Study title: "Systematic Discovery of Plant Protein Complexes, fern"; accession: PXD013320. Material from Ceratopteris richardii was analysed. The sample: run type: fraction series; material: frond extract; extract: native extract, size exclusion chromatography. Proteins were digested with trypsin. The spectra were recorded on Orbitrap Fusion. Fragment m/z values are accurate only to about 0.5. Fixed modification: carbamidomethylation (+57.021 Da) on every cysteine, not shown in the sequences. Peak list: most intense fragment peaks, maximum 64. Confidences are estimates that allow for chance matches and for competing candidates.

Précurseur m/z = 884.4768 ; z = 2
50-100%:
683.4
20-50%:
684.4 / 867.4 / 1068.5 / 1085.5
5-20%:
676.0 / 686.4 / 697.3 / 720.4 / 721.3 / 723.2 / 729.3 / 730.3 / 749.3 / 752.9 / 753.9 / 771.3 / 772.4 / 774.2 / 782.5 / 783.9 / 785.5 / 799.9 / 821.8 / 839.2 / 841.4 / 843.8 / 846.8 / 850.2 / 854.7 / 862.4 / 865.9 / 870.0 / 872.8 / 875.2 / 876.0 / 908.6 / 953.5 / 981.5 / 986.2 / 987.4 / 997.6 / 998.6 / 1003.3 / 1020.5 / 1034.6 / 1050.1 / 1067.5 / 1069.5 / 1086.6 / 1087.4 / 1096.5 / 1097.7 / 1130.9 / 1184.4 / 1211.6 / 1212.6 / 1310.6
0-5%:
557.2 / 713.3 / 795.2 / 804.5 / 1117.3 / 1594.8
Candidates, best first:
* FYFVDVNTVPQALVR (99%)
Matched intensity: 50%; Backbone bonds with an ion: 4 of 14; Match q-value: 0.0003; Protein's organism: Ceratopteris richardii; Neutral mass: 1766.939 Da
Peak identities: 683.4 y6, 782.5 y7, 997.6 y9, 1211.6 y11, 557.2 b4, 771.3 b6, 1085.5 b9, 867.4 b7-H2O, 1067.5 b9-H2O, 1068.5 b9-NH3, 684.4 y6 13C, 772.4 b6 13C, 1069.5 b9-NH3 13C, 1086.6 b9 13C